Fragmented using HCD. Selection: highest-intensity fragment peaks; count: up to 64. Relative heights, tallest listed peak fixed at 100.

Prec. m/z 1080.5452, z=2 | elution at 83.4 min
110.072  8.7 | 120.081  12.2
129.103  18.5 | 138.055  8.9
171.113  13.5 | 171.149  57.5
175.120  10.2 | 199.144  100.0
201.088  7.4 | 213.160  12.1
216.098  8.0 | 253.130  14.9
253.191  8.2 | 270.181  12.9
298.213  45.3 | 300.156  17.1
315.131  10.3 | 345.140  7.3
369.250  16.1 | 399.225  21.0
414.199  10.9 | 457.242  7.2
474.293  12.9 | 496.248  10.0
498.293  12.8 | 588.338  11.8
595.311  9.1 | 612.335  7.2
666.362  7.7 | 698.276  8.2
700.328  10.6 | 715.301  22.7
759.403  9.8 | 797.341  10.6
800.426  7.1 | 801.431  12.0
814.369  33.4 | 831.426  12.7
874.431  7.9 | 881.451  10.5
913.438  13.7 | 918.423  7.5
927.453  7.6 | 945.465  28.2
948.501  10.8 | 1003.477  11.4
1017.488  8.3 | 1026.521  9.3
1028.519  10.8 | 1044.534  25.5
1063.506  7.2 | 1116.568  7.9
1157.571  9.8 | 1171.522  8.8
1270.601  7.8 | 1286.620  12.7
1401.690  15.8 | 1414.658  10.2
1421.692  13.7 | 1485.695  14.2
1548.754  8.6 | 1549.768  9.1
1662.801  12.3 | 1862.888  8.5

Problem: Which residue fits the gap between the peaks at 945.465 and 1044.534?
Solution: The residue mass of valine (V) is 99.068, which matches the gap of 99.069.

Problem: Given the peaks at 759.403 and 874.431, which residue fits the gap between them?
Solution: The gap comes to 115.028. The residue that fits is aspartate (D), residue mass 115.027.

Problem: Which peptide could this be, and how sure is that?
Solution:
#1 VVVAENFDEIVNNENKDVL (99%)

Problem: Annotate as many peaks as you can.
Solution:
| m/z | ion |
|---|---|
| 120.081 | imm F |
| 171.113 | VA internal |
| 171.149 | a2 |
| 199.144 | b2 |
| 201.088 | AE internal |
| 213.160 | y2-H2O |
| 270.181 | VVA internal |
| 298.213 | b3 |
| 300.156 | VAE internal |
| 315.131 | AEN internal |
| 369.250 | b4 |
| 399.225 | VVAE internal |
| 414.199 | VAEN internal |
| 457.242 | NKDV internal |
| 474.293 | y4 |
| 498.293 | b5 |
| 588.338 | y5 |
| 595.311 | b6-NH3 |
| 612.335 | b6 |
| 759.403 | b7 |
| 831.426 | y7 |
| 874.431 | b8 |
| 927.453 | y8-H2O |
| 945.465 | y8 |
| 1003.477 | b9 |
| 1026.521 | y9-H2O |
| 1044.534 | y9 |
| 1116.568 | b10 |
| 1401.690 | y12 |
| 1548.754 | y13 |
| 1549.768 | y13 isotope |
| 1662.801 | y14 |
| 1862.888 | y16 |

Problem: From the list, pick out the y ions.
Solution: y4, y5, y7, y8, y9, y12, y13, y14 and y16.

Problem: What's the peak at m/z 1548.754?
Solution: The annotation at m/z 1548.754 is y13, which stands for the last 13 residues (FDEIVNNENKDVL), charge 1+.

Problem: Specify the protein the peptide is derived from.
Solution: Protein disulfide-isomerase A3 (PDIA3, P30101), residues 380 to 398.